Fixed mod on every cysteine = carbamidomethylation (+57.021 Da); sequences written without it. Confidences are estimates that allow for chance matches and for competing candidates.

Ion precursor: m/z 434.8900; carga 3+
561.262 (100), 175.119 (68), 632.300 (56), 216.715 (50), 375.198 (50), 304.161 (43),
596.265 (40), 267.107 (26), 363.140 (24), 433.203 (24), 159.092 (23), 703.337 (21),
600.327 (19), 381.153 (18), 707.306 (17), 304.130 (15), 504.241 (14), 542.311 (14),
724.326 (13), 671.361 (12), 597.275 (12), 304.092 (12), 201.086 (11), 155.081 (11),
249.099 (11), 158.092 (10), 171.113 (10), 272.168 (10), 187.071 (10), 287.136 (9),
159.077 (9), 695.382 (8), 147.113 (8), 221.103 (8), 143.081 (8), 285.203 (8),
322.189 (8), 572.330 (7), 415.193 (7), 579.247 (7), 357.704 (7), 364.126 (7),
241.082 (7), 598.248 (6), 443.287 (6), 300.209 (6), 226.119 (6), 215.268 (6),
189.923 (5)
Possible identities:
* RKWEAAGEAER (prob. 0.99)
Mods: none; Error: +0.4 ppm; Explained intensity: 55%; Bond coverage: 8 of 10; Order not fixed by the main ion series: R1-K2, W3-E4
Identified fragments: 561.262: y5+, 175.119: y1+, 632.300: y6+, 375.198: y3+, 304.161: y2+, 159.092: immonium W, 703.337: y7+, 600.327: b4+, 504.241: y4+, 671.361: b5+, 201.086: internal-EA, 158.092: y1-NH3+, 187.071: internal-GE, 287.136: y2-NH3+, 159.077: internal-GE-CO, 143.081: internal-AA, 285.203: b2+, 572.330: a4+, 443.287: a3+
Looks chimeric with: EHNPTQYEER/3 at m/z 434.86, with 267.107: b2+, 381.153: b3+, 433.203: y3+, 596.265: y4+, 707.306: b6+, 724.326: y5+

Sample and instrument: The origin of the sample is Bos taurus. The sample: material: anterior pituitary; time: 21 weeks of age. Enzyme: trypsin. Spectra from Q Exactive HF, fragmentation method HCD.